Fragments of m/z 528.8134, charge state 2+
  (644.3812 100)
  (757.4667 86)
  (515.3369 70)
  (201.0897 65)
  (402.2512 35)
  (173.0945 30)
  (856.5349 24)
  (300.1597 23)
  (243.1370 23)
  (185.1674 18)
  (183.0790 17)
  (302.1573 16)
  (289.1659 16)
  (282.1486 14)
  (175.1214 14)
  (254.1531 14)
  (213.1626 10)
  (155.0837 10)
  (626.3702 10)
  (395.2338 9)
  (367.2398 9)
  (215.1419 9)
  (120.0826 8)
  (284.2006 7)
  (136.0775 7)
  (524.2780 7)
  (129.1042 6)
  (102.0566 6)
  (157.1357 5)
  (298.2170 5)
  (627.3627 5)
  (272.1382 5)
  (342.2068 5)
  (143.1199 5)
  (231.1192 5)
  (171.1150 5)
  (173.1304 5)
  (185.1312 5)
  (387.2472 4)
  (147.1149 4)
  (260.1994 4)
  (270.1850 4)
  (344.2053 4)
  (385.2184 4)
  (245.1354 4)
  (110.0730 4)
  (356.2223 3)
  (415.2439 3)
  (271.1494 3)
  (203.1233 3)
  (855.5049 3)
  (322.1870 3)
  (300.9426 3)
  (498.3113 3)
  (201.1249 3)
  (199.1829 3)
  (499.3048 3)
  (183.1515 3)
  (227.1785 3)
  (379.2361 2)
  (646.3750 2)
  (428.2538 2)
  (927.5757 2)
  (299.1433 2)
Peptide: EAVLEILNR
Conf.: 0.99
PTMs: none; Mass error: +13.9 ppm; Matched intensity: 79%; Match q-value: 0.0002; From protein: Penicillin-binding transpeptidase domain-containing protein (RAK27_15890, A0AAW9JX02); Position in protein: 121-129; Order not shown by the fragments: none
Fragment assignments:
a(1) 102.0566
internal-AV-CO 143.1199
internal-AV 171.1150
a(2) 173.0945
y(1) 175.1214
b(2)-H2O 183.0790
internal-VL-CO 185.1674
internal-IL-CO 199.1829
b(2) 201.0897
internal-VL 213.1626
internal-LE-CO 215.1419
internal-IL 227.1785
internal-LE 243.1370
y(2)-NH3 272.1382
b(3)-H2O 282.1486
internal-AVL 284.2006
y(2) 289.1659
b(3) 300.1597
internal-VLE 342.2068
internal-LEI 356.2223
y(6)++ 379.2361
b(4)-H2O 395.2338
y(3) 402.2512
y(4)-NH3 498.3113
y(4) 515.3369
b(5)-H2O 524.2780
y(5)-H2O 626.3702
y(5) 644.3812
y(6) 757.4667
y(7) 856.5349
y(8) 927.5757

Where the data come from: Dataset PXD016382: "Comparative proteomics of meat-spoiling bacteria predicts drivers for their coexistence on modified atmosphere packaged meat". The sample: material: bacterial cells; medium: meat simulation medium; time: exponential growth phase. Digestion was done with trypsin. Peptides were fragmented with HCD and the spectra were recorded on Q Exactive HF-X.